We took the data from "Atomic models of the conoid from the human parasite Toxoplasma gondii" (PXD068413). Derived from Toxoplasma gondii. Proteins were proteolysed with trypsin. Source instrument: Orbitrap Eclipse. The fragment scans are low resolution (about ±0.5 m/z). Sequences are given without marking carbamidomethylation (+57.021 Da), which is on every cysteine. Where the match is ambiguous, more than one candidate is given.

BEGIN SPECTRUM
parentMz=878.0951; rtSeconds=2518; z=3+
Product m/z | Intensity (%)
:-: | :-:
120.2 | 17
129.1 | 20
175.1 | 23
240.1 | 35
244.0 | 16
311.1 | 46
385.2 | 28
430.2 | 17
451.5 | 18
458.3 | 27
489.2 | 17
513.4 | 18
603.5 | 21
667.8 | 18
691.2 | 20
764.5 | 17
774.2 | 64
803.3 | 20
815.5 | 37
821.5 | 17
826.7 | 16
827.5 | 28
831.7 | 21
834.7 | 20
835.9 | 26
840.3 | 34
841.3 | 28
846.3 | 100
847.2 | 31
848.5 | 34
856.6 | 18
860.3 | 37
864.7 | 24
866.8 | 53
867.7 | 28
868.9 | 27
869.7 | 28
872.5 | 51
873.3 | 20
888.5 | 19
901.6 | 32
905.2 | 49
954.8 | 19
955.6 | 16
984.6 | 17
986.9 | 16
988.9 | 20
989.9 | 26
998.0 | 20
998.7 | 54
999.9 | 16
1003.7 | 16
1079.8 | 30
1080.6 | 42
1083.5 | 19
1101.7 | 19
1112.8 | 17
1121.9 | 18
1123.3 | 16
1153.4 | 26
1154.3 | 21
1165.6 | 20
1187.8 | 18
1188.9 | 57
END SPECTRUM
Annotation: y_1 +R at 175.1; y_3 +PL at 385.2; y_4 +Q at 513.4; y_6 +NH at 764.5; y_7 +H at 901.6; y_9 +TY at 1165.6; y_11^2 +SQ at 691.2; y_14^2 +GQL at 840.3; y_16^2 +TQ at 954.8; y_17^2 +S at 998.0; y_18^2 +Y at 1079.8; y_19^2 +F at 1153.4; y_20^2 +A at 1188.9; b_15^2 at 866.8; b_2-17 at 240.1; b_3-17 at 311.1; b_4-17 at 458.3; precursor-18^3 at 872.5; imm. F at 120.2
Best match: QQAFYSTQGQLSQTYHNHQPLR
Estimated confidence: very strong, 99%
Competing matches: none found
Modifications: none; Chemical formula: C115H170N36O36; Calculated monoisotopic mass: 2631.2578 Da; Error: +2.1 ppm; Backbone bonds with an ion: 13 of 21; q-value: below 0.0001; Protein match: Uncharacterized protein (TGME49_297120, S8FBD0); Location: 160-181; Order taken from the database: T7-Q8, G9-L11, S12-Q13, T14-Y15, N17-H18, P20-L21